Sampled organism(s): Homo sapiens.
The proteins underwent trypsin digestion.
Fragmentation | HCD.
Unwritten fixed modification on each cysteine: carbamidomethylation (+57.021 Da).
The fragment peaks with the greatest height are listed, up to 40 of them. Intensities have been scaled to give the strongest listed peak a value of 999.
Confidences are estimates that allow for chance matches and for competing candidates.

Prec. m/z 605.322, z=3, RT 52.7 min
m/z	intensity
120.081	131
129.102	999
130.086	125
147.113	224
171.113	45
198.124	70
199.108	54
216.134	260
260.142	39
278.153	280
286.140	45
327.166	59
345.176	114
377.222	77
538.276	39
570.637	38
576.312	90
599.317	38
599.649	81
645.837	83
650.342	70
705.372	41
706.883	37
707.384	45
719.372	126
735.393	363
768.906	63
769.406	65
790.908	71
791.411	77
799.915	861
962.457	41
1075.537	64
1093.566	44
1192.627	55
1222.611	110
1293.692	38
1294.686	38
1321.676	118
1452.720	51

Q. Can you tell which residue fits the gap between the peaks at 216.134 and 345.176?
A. The distance between the peaks is 129.042, which fits the residue mass of glutamate (E), 129.043.

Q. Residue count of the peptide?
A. Its length is 15 residues.

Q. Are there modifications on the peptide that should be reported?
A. No modification to report.

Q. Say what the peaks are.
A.
- imm F, 120.081
- y1-H2O+, 129.102
- y1-NH3+, 130.086
- y1+, 147.113
- int(GL), 171.113
- b2-H2O+, 198.124
- b2-NH3+, 199.108
- b2+, 216.134
- y2-H2O+, 260.142
- y2+, 278.153
- b3-H2O+, 327.166
- b3+, 345.176
- y3+, 377.222
- y14+++, 576.312
- p-H2O+++, 599.317
- p-NH3+++, 599.649
- b11++, 645.837
- y10++, 650.342
- y11++, 706.883
- y11++ isotope, 707.384
- b12++, 719.372
- y12++, 735.393
- b13++, 768.906
- b13++ isotope, 769.406
- y13-H2O++, 790.908
- y13-H2O++ isotope, 791.411
- y13++, 799.915

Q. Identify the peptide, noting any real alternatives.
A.
1. SKEGLTERFELFVMK: 0.99